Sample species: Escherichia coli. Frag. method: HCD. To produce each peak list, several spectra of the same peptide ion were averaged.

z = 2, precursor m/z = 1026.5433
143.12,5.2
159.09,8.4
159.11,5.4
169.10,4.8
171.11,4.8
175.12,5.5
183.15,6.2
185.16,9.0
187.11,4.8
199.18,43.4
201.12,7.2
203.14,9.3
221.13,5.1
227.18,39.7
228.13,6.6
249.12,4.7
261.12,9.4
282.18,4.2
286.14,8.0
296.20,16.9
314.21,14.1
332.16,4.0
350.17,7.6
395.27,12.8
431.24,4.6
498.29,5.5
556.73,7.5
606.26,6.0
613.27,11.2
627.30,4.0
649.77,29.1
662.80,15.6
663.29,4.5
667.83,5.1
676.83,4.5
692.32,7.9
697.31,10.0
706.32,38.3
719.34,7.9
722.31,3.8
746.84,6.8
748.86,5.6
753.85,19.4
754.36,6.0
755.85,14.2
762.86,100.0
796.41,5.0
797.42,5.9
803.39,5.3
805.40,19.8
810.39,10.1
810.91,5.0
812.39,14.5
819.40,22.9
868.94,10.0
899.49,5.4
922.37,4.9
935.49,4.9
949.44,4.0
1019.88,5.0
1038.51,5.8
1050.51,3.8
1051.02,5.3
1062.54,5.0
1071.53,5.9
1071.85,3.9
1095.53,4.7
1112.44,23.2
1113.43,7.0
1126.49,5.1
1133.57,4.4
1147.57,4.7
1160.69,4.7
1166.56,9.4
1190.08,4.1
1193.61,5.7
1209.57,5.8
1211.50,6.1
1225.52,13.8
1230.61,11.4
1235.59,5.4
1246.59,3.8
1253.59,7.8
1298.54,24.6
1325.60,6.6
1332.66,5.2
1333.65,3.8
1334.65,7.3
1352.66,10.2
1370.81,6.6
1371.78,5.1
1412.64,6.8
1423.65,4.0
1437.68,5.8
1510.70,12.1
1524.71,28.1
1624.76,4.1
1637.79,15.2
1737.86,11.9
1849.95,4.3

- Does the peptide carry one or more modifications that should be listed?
  Yes, the peptide is modified: deamidation on N5 and carbamidomethylation on C11.

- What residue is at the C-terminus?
  Alanine [A].

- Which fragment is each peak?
  762.86 = b16^2+, 199.18 = a2, 227.18 = b2, 1524.71 = b16, 819.40 = b17^2+, 753.85 = b16-H2O^2+, 296.20 = b3-H2O, 1637.79 = b17, 314.21 = b3, 395.27 = b4-H2O, 1352.66 = b14, 810.39 = b17-H2O^2+, 868.94 = b18^2+, 1166.56 = b12, 203.14 = y2, 286.14 = int GDI, 1253.59 = b13, 1334.65 = b14-H2O, 201.12 = int IS, 754.36 = b16-H2O^2+ iso1, 159.11 = int SV-CO, 1235.59 = b13-H2O, 667.83 = b14-H2O^2+, 810.91 = b17-H2O^2+ iso1, 935.49 = b10, 169.10 = int SV-H2O, 187.11 = int SV, 1095.53 = b11, 1849.95 = b19, 627.30 = b13^2+

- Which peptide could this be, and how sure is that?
  IISVN[Deamidated]GAAAHC[Carbamidomethyl]ASVGDIVIIA
Reliability: 0.99

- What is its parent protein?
  Aspartate 1-decarboxylase (panD, P0A790), residues 68 to 88.

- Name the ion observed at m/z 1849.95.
  At m/z 1849.95 the ion is b19, which denotes the first 19 residues (IISVNGAAAHCASVGDIVI), charge 1+.

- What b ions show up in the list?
  b2, b3, b10, b11, b12, b13, b14, b16, b17, b18 and b19.